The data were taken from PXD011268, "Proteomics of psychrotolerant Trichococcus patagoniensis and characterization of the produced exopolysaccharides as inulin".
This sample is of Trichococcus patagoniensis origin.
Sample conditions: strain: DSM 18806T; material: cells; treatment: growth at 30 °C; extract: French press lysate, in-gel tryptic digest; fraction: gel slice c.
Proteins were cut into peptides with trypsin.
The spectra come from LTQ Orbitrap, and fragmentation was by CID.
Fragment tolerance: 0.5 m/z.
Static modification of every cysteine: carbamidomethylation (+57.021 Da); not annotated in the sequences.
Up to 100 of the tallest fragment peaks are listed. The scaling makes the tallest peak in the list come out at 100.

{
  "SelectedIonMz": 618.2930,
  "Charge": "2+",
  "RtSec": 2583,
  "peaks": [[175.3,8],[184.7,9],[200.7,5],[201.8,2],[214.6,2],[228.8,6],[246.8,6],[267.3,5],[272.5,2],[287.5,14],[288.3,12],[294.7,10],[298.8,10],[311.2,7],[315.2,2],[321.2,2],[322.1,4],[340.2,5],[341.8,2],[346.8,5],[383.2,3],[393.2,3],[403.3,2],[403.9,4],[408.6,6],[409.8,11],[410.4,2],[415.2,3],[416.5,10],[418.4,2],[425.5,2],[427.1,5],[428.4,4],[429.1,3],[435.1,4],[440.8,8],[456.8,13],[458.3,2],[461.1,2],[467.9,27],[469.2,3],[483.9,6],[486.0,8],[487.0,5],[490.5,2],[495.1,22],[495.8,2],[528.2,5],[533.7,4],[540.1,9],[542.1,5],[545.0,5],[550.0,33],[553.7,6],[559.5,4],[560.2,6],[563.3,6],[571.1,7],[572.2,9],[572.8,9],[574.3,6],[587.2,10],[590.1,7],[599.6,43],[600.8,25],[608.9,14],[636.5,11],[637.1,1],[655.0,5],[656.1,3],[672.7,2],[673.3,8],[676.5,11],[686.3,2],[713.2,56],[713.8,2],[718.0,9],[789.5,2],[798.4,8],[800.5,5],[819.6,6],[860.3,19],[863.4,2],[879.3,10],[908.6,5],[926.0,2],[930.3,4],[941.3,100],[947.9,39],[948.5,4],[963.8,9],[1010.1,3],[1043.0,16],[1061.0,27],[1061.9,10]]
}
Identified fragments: y7 941.3, y5 713.2, b7 947.9, y4 550.0, b8 1061.0, precursor-H2O 2+ 608.9, b3 409.8, b8 13C 1061.9, b2 294.7
Proposed peptide: FFDIYM[+15.9949]DLR
ID confidence: 0.99
Elemental formula: C58H82N12O16S
Calculated mass: 1234.5692 Da
Cleavages seen: 6 of 8
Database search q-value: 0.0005
Taxon: Trichococcus patagoniensis
Observed mass: 1234.571 Da